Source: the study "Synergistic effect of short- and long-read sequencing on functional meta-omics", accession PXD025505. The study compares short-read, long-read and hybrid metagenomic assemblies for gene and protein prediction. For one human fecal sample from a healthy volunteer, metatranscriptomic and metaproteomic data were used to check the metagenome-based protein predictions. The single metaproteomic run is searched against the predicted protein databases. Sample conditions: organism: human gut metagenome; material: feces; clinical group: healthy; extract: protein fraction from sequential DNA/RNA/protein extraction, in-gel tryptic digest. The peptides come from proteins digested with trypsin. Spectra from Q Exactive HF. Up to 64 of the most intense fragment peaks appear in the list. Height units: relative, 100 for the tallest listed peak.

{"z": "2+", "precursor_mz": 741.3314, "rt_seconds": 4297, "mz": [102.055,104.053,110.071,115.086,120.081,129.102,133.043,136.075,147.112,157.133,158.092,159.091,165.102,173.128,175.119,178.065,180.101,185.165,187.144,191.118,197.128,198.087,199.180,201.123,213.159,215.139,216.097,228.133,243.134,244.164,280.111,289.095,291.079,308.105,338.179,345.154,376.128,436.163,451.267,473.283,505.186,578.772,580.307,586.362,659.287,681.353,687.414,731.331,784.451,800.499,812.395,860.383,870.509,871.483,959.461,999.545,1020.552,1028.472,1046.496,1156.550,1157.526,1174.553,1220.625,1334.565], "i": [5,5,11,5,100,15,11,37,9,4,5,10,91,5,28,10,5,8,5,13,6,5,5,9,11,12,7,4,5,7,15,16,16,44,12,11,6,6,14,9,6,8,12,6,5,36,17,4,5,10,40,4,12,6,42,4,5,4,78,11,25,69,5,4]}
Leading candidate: FC(cam)QSFMTELYR (confidence 99%)
Elemental formula: C66H96N16O19S2; Monoisotopic mass: 1480.6479 Da; Error: +0.2 ppm; Matched intensity: 65%; Backbone bonds with an ion: 9 of 10; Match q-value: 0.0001
Fragment annotation: 102.055 = imm. E, 104.053 = imm. M, 120.081 = imm. F, 133.043 = imm. C(cam), 136.075 = imm. Y, 158.092 = y1-NH3, 175.119 = y1, 198.087 = int QS-H2O, 215.139 = int EL-CO, 216.097 = int QS, 243.134 = int EL, 280.111 = a2, 289.095 = int C(cam)Q, 308.105 = b2, 338.179 = y2, 376.128 = int C(cam)QS, 436.163 = b3, 451.267 = y3, 505.186 = b4-H2O, 578.772 = y9-H2O^2+, 580.307 = y4, 659.287 = y10-NH3^2+, 681.353 = y5, 812.395 = y6, 959.461 = y7, 1046.496 = y8, 1156.550 = y9-H2O, 1157.526 = y9-NH3, 1174.553 = y9